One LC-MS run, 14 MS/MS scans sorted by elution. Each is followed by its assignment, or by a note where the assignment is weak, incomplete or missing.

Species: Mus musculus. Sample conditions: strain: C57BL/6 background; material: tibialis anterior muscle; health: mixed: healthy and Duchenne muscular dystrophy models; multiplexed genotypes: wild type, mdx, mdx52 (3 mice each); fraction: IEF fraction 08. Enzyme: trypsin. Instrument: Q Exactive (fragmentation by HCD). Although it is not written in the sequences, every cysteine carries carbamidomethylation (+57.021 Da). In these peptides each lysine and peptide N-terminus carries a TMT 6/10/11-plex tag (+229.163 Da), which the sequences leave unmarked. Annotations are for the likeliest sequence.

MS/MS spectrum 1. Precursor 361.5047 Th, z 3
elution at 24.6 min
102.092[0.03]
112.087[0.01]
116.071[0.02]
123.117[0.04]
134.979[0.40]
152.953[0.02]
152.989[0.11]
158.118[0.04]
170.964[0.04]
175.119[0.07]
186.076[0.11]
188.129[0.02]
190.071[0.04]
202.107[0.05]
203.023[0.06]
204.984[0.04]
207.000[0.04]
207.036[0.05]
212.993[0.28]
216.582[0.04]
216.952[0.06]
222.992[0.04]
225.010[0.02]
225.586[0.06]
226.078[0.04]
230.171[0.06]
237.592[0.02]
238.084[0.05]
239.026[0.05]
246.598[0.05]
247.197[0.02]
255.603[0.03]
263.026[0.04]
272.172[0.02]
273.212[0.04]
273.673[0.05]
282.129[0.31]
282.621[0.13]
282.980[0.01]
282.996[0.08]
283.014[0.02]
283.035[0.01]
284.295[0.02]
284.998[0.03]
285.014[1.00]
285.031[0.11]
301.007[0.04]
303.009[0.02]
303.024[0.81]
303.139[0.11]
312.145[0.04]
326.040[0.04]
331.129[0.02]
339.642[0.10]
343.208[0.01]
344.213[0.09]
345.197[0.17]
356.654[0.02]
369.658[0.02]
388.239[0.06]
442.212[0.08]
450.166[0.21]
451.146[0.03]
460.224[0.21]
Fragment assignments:
175.119: y1 +R
272.172: y2 +P
343.208: y3 +A
255.603: y4 2+ +E(ca)
312.145: y5 2+ +L
369.658: y6 2+ +D
345.197: b1 +D
460.224: b2 +D
246.598: y4-H2O 2+
303.139: y5-H2O 2+
442.212: b2-H2O
112.087: Imm-R-NH3
230.171: tag ion
Best hit: DDLEAPR, carrying a calcium ion in place of two protons (+37.947 Da) at an undetermined site
Estimated probability: 40%

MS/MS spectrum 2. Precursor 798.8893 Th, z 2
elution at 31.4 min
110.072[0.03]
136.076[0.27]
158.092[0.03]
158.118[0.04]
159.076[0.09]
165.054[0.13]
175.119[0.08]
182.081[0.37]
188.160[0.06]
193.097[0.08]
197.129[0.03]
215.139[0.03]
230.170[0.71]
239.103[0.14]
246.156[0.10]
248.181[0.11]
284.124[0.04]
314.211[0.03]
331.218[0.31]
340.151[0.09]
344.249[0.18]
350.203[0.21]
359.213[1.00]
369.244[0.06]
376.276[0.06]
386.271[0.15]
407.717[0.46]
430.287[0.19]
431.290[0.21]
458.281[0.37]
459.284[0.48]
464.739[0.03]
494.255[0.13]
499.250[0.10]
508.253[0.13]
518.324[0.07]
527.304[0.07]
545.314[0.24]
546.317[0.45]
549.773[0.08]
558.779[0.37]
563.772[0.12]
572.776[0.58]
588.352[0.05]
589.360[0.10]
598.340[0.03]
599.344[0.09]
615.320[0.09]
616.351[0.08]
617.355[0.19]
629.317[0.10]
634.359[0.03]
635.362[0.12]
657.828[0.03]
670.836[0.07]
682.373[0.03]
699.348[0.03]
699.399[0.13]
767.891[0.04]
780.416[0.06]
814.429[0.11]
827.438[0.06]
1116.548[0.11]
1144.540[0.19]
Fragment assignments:
182.081: y1 +Y
239.103: y2 +G
340.151: y3 +T
386.271: b1 +R
699.399: b4 +PTD
814.429: b5 +D
464.739: b7 2+ +GG
508.253: b8 2+ +S
1144.540: b9 +E
572.776: b9 2+
629.317: b10 2+ +I
682.373: b4-NH3
499.250: b8-H2O 2+
563.772: b9-H2O 2+
670.836: b11-H2O 2+
699.348: b12-H2O 2+
1116.548: a9
136.076: Imm-Y
230.170: tag ion
Best hit: RPTDDGGSEITGY
Estimated probability: 99%
Protein: Titin (Ttn, A2ASS6) | Location: 22383-22395 | Cleavage: one end was not made by the enzyme

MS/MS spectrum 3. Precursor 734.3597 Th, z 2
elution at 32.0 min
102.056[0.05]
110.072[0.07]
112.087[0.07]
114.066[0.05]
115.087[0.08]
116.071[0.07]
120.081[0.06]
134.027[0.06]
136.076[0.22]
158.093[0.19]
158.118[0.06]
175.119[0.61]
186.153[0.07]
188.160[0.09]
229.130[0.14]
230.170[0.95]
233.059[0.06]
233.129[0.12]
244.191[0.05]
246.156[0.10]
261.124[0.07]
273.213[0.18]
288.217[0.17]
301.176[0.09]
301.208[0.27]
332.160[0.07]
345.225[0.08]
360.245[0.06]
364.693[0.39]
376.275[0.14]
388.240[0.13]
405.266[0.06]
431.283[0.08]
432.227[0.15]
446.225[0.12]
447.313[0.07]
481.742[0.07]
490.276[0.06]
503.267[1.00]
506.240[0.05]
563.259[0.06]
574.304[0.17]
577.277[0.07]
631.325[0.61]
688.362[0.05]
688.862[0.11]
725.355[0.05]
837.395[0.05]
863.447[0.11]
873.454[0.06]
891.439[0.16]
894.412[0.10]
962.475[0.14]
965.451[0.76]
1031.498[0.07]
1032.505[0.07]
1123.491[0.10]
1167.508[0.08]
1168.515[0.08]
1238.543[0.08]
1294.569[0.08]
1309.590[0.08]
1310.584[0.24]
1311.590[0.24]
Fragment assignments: nothing assigned
Best hit: no confident match

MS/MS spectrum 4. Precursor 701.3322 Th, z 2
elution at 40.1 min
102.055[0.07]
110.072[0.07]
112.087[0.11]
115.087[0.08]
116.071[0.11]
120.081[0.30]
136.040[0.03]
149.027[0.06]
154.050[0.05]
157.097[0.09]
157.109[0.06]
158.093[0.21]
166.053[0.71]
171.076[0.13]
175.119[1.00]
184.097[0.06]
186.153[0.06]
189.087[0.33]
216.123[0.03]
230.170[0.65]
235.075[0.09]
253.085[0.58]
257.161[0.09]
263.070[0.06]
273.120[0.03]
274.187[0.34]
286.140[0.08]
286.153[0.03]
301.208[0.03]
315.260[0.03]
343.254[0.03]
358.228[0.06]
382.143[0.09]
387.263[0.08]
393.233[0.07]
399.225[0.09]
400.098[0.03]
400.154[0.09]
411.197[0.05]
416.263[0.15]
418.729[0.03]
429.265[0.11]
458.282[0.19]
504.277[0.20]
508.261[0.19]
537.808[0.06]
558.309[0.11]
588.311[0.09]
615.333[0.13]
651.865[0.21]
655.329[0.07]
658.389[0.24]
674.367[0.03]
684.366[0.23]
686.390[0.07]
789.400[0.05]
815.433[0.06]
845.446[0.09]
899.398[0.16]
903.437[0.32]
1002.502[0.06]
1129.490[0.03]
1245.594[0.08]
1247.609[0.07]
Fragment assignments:
166.053: y1 +M(ox)
253.085: y2 +S
400.154: y3 +F
301.208: b1 +A
358.228: b2 +G
429.265: b3 +A
558.309: b4 +E
615.333: b5 +G
789.400: b7 +SS
903.437: b8 +N
1002.502: b9 +V
189.087: y2-CH4SO
235.075: y2-H2O
382.143: y3-H2O
102.055: Imm-E
120.081: Imm-F
230.170: tag ion
Best hit: AGAEGSSNVFSM(ox)
Estimated probability: 99%
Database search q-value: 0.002 | Protein: Myosin regulatory light chain 11 (Myl11, P97457) | Location: 10-21 | Cleavage: one end was not made by the enzyme

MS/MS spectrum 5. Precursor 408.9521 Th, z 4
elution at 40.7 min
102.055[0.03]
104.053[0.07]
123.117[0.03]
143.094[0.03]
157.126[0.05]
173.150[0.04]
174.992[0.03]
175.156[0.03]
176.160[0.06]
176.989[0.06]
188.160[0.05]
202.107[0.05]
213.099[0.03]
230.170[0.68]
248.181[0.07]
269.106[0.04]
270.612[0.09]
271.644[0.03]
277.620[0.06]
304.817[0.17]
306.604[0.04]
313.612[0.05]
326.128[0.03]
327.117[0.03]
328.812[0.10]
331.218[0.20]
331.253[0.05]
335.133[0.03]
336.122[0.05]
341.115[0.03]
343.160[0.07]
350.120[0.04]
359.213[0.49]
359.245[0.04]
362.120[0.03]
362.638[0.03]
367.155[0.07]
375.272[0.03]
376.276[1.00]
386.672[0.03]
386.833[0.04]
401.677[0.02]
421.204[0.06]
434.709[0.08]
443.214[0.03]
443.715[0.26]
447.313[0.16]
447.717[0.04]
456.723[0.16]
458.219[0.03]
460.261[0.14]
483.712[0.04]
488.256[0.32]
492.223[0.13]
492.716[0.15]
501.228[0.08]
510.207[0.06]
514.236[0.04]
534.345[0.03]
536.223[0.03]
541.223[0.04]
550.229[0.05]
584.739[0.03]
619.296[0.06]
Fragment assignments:
376.276: y1 +K
447.313: y2 +A
534.345: y3 +S
401.677: y5 2+ +D(ca)D
458.219: y6 2+ +L
359.213: b1 +E
488.256: b2 +E
619.296: b3 +M
359.245: y1-NH3
331.218: a1
460.261: a2
102.055: Imm-E
104.053: Imm-M
230.170: tag ion
Best hit: EEMVLDDSAK plus a calcium ion in place of two protons (+37.947 Da), site not determined
Estimated probability: 90%
Protein: Sarcoplasmic/endoplasmic reticulum calcium ATPase 1 (Atp2a1, Q8R429) | Location: 574-583

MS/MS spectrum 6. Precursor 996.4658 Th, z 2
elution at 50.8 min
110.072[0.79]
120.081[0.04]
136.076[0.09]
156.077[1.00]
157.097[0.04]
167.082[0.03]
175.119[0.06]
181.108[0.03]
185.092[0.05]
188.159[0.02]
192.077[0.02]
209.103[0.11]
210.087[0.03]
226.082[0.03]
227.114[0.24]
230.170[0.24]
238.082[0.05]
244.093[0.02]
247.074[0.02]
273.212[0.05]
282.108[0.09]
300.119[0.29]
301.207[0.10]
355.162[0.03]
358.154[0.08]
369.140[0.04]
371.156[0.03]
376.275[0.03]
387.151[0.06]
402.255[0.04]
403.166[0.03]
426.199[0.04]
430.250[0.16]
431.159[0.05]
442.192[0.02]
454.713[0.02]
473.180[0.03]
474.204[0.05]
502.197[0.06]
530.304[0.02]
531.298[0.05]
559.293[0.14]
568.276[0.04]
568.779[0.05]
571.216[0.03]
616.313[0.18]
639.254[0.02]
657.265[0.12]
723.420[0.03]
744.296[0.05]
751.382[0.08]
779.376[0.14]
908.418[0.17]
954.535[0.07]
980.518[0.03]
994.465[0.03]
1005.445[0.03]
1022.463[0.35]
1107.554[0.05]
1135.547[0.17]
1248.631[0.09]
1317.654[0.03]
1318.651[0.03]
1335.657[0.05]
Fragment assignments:
156.077: y1 +H
227.114: y2 +A
358.154: y3 +M
473.180: y4 +D
657.265: y6 +PS
744.296: y7 +S
301.207: b1 +A
430.250: b2 +E
559.293: b3 +E
616.313: b4 +G
779.376: b5 +Y
908.418: b6 +E
1022.463: b7 +N
1135.547: b8 +L
1248.631: b9 +L
1335.657: b10 +S
209.103: y2-H2O
639.254: y6-H2O
1317.654: b10-H2O
273.212: a1
402.255: a2
531.298: a3
751.382: a5
994.465: a7
1107.554: a8
157.097: int. SP-CO
167.082: int. SP-H2O
185.092: int. SP
226.082: int. EN-H2O
244.093: int. EN
247.074: int. DM
282.108: int. PSD-H2O
300.119: int. PSD
387.151: int. SPSD
431.159: int. PSDM
502.197: int. PSDMA
110.072: Imm-H
136.076: Imm-Y
230.170: tag ion
1318.651: b10-H2O 13C
Best hit: AEEGYENLLSPSDMAH
Estimated probability: 99%
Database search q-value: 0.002 | Protein: Alpha-2-macroglobulin receptor-associated protein (Lrpap1, P55302) | Location: 199-214 | Cleavage: one end was not made by the enzyme

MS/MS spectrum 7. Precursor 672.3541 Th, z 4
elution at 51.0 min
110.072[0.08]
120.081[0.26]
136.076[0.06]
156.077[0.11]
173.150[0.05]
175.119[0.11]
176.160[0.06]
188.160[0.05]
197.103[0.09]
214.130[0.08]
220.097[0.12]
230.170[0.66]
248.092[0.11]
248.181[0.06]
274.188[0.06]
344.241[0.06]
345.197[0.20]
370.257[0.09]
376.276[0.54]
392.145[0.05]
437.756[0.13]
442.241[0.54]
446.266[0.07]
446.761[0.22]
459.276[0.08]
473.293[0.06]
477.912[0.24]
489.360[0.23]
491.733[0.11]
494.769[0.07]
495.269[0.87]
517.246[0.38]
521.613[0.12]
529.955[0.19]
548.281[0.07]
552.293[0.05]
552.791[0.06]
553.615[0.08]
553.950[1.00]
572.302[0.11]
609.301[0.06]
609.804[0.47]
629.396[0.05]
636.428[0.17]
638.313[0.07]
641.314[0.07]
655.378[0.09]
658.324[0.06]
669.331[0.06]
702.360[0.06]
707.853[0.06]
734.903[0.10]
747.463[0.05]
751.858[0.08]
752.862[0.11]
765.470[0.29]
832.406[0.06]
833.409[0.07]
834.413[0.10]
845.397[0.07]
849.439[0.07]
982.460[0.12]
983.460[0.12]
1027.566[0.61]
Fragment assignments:
376.276: y1 +K
489.360: y2 +L
636.428: y3 +F
765.470: y4 +E
1027.566: y6 +FD
734.903: y10 2+
849.439: y12 2+ +ND
345.197: b1 +D
517.246: b3 +GD
437.756: b4 2+ +K
495.269: b5 2+ +N(deam)
552.293: b6 2+ +N
609.804: b7 2+ +D
638.313: b8 2+ +G
477.912: b9 3+ +R
553.950: b11 3+ +ID
641.314: b13 3+ +FD
747.463: y4-H2O
707.853: b9-NH3 2+
214.130: int. GR
392.145: int. FDE
442.241: int. DGRI
473.293: int. DK
702.360: int. DKN(deam)N
120.081: Imm-F
230.170: tag ion
552.791: b6 2+ 13C
Best hit: DGDKN(deam)NDGRIDFDEFLK
Estimated probability: 95%
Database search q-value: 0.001 | Protein: Troponin C, skeletal muscle (Tnnc2, P20801) | Location: 138-154

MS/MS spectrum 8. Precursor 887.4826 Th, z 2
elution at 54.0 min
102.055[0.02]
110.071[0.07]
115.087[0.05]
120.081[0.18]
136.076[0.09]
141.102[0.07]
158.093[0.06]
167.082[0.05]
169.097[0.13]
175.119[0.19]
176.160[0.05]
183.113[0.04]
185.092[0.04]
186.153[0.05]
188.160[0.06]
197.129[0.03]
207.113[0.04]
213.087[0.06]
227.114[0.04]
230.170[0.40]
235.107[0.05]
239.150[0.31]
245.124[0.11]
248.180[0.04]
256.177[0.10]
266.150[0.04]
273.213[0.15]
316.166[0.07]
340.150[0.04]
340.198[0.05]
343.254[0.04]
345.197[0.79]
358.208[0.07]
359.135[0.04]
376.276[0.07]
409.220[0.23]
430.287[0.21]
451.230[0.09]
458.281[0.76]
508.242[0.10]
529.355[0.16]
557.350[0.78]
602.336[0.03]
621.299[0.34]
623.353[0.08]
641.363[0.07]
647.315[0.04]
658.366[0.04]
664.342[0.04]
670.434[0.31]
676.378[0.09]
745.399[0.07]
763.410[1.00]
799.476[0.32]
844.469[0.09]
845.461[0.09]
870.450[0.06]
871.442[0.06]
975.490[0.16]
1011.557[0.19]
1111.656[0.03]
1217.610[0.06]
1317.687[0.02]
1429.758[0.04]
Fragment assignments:
340.150: y3 +FSS
508.242: y5 +PA
664.342: y6 +R
763.410: y7 +V
975.490: y9 +PD
1217.610: y11 +IE
1429.758: y13 +LV
345.197: b1 +D
458.281: b2 +L
557.350: b3 +V
670.434: b4 +I
799.476: b5 +E
1011.557: b7 +PD
647.315: y6-NH3
745.399: y7-H2O
430.287: a2
529.355: a3
141.102: int. PA-CO
169.097: int. PA
185.092: int. PD-CO
207.113: int. FS-CO
213.087: int. PD
235.107: int. FS
256.177: int. VR
316.166: int. PAF
102.055: Imm-E
120.081: Imm-F
230.170: tag ion
Best hit: DLVIEPDVRPAFSS
Estimated probability: 99%
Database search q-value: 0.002 | Cleavage: one end was not made by the enzyme

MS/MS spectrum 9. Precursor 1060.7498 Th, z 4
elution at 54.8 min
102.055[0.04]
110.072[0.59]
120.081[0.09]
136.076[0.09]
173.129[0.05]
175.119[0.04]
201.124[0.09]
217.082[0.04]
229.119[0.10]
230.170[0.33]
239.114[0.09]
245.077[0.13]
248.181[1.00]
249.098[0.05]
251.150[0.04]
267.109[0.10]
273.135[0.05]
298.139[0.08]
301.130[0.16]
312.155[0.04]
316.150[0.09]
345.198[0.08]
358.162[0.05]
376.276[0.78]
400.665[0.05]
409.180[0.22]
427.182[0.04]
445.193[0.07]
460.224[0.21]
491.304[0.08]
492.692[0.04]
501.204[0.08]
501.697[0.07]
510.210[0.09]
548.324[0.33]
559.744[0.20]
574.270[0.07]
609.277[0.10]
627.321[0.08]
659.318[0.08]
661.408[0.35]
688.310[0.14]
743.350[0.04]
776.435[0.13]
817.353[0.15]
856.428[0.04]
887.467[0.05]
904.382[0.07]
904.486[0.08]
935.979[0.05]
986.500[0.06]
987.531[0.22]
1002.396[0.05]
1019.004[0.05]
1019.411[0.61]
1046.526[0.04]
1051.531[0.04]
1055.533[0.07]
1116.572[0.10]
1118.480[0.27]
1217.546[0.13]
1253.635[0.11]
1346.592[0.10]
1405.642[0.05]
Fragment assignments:
376.276: y1 +K
491.304: y2 +D
548.324: y3 +G
661.408: y4 +L
776.435: y5 +D
904.486: y6 +Q
1051.531: y7 +M(ox)
659.318: y9 2+ +HE
345.198: b1 +D
460.224: b2 +D
574.270: b3 +N
688.310: b4 +N
817.353: b5 +E
904.382: b6 +S
1019.411: b7 +D
1118.480: b8 +V
1217.546: b9 +V
1346.592: b10 +E
887.467: y6-NH3
987.531: y7-CH4SO
1116.572: y8-CH4SO
1253.635: y9-CH4SO
627.321: y9-CH4SO 2+
173.129: int. SL-CO
201.124: int. SL
217.082: int. ES
229.119: int. VE
239.114: int. HT
245.077: int. DE
249.098: int. HE-H2O
251.150: int. IH
267.109: int. HE
273.135: int. YH-CO
298.139: int. VES-H2O
301.130: int. YH
316.150: int. VES
358.162: int. LDE
445.193: int. ESLD
102.055: Imm-E
110.072: Imm-H
120.081: Imm-F
136.076: Imm-Y
230.170: tag ion
Best hit: DDNNESDVVESLDEIYHTGTFAQIHEM(ox)QDLGDK as its M+1 isotope
Estimated probability: 95%
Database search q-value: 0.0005 | Protein: Lon protease homolog, mitochondrial (Lonp1, Q8CGK3) | Location: 159-191

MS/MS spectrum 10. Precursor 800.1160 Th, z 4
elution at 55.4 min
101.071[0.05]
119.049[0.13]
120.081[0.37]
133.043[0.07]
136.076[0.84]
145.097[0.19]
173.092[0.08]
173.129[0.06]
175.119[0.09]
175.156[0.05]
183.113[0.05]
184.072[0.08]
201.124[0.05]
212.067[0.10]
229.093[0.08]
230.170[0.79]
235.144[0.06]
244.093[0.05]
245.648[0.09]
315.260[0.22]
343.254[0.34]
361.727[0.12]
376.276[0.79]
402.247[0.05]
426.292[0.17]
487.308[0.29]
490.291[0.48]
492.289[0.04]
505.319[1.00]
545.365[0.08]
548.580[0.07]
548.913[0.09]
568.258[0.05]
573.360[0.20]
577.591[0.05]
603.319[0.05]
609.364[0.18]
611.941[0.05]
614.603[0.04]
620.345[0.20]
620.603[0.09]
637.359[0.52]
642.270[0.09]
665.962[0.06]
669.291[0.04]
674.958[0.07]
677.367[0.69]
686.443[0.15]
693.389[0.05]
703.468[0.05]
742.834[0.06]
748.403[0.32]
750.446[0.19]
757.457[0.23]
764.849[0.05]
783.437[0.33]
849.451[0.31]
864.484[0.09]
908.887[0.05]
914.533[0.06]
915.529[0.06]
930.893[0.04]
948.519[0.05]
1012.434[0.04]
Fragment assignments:
376.276: y1 +K
505.319: y2 +E
620.345: y3 +D
677.367: y4 +G
748.403: y5 +A
849.451: y6 +T
948.519: y7 +V
764.849: y11 2+
343.254: b1 +I
490.291: b2 +M(ox)
637.359: b3 +F
750.446: b4 +I
864.484: b5 +N
487.308: y2-H2O
603.319: y3-NH3
426.292: b2-CH4SO
573.360: b3-CH4SO
686.443: b4-CH4SO
914.533: b6-CH4SO
315.260: a1
609.364: a3
145.097: int. TA-CO
173.092: int. TA
173.129: int. SL-CO
183.113: int. SL-H2O
201.124: int. SL
229.093: int. NN
244.093: int. AGD
120.081: Imm-F
133.043: Imm-C(cam)
136.076: Imm-Y
230.170: tag ion
Best hit: IM(ox)FINNCSLTDDSEYYVTAGDEK with a potassium ion in place of a proton (+37.956 Da) (unlocalised)
Estimated probability: 90%
Protein: Myosin-binding protein C, slow-type (Mybpc1, A0A571BEN1) | Location: 295-317

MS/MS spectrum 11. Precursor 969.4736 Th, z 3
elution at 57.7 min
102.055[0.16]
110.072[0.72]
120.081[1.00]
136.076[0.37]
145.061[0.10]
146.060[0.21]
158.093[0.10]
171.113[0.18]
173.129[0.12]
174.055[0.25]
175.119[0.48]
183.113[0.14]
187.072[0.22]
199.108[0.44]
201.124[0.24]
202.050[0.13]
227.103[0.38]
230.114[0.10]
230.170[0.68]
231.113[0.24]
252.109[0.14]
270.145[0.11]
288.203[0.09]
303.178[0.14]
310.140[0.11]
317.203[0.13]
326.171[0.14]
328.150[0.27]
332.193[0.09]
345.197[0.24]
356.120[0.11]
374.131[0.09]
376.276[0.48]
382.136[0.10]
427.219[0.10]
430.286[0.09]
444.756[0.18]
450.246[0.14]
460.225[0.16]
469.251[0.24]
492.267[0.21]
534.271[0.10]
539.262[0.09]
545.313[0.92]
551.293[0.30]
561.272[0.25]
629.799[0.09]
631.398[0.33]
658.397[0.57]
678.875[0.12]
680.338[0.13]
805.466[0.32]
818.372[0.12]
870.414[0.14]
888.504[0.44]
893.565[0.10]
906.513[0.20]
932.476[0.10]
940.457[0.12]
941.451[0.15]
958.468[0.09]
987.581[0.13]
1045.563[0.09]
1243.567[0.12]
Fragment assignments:
175.119: y1 +R
303.178: y2 +Q
450.246: y3 +F
551.293: y4 +T
680.338: y5 +E
870.414: y6 +W(kyn)
941.451: y7 +A
1243.567: y10 +TNS
317.203: b1 +S
430.286: b2 +L
545.313: b3 +D
658.397: b4 +I
805.466: b5 +F
906.513: b6 +T
158.093: y1-NH3
534.271: y4-NH3
888.504: b6-H2O
102.055: Imm-E
120.081: Imm-F
230.170: tag ion
Best hit: SLDIFTVGGSGDGEVTNSAW(kyn)ETFQR
Estimated probability: 90%
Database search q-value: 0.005 | Protein: Laminin subunit beta-1 (Lamb1, P02469) | Location: 712-736

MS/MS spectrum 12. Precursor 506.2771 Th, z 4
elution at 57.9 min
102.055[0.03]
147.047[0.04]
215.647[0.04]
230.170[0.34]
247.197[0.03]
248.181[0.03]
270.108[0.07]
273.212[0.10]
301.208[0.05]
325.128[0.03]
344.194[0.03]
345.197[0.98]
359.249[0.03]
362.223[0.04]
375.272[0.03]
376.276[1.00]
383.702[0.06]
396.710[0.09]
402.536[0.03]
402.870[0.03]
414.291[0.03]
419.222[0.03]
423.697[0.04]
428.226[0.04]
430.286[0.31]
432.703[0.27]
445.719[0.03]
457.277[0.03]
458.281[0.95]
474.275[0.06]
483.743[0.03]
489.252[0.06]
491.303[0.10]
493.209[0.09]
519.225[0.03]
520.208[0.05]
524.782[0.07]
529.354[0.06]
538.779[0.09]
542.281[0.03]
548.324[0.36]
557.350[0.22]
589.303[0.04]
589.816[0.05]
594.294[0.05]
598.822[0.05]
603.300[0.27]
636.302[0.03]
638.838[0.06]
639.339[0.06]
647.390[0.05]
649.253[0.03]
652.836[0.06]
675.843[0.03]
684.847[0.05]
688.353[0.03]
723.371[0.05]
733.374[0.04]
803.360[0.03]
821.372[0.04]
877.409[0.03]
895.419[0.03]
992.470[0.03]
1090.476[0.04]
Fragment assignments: nothing assigned
Best hit: no peptide assigned

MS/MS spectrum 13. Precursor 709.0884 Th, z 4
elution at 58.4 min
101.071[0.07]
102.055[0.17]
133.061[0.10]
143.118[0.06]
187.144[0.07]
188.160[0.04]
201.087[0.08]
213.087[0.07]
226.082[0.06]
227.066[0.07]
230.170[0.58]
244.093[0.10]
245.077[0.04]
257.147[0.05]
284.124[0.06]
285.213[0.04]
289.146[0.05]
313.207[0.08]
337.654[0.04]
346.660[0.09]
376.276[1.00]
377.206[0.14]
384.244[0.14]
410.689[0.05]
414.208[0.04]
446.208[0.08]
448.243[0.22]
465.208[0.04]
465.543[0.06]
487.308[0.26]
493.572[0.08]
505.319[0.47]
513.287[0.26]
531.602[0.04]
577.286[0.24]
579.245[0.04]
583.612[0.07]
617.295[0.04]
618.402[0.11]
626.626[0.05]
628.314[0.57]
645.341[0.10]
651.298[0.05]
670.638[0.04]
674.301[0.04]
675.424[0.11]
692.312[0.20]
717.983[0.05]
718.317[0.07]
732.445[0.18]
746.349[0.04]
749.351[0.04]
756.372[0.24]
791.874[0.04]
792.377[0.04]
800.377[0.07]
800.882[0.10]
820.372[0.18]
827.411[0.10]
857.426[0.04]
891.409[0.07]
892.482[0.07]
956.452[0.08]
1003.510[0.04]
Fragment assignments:
376.276: y1 +K
505.319: y2 +E
618.402: y3 +L
675.424: y4 +G
732.445: y5 +G
892.482: y6 +C
651.298: y9 2+ +IE(ca)E
800.377: y12 2+ +ANL
377.206: b1 +M(ox)
448.243: b2 +A
577.286: b3 +E
692.312: b4 +D
820.372: b5 +Q
891.409: b6 +A
487.308: y2-H2O
1003.510: y7-H2O
791.874: y12-NH3 2+
384.244: b2-CH4SO
513.287: b3-CH4SO
628.314: b4-CH4SO
674.301: b4-H2O
756.372: b5-CH4SO
827.411: b6-CH4SO
956.452: b7-CH4SO
792.377: a5
201.087: int. AE
227.066: int. ED-H2O
244.093: int. DQ
245.077: int. ED
101.071: Imm-Q
102.055: Imm-E
230.170: tag ion
800.882: y12 2+ 13C
Best hit: M(ox)AEDQAETIANLIEECGGLEK with a calcium ion in place of two protons (+37.947 Da); the site is not settled
Estimated probability: 90%
Protein: Importin subunit alpha-3 (Kpna4, O35343) | Location: 441-461

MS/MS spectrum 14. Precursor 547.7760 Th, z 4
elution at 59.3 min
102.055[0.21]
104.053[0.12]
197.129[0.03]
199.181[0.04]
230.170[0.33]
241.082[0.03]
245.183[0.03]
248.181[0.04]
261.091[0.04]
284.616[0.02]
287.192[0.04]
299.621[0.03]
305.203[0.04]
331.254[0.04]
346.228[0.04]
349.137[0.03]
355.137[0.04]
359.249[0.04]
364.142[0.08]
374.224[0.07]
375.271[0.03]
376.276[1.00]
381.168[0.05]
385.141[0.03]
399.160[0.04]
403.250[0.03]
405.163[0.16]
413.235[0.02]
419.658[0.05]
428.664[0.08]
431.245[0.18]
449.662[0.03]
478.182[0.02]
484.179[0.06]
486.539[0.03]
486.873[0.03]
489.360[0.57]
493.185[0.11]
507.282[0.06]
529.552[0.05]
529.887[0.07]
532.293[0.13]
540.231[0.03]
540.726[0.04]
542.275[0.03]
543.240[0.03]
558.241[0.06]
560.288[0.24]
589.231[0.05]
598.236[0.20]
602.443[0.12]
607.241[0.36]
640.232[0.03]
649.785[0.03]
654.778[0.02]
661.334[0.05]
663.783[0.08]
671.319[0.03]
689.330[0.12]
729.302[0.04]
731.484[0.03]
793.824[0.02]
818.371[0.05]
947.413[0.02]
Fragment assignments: nothing assigned
Best hit: no peptide assigned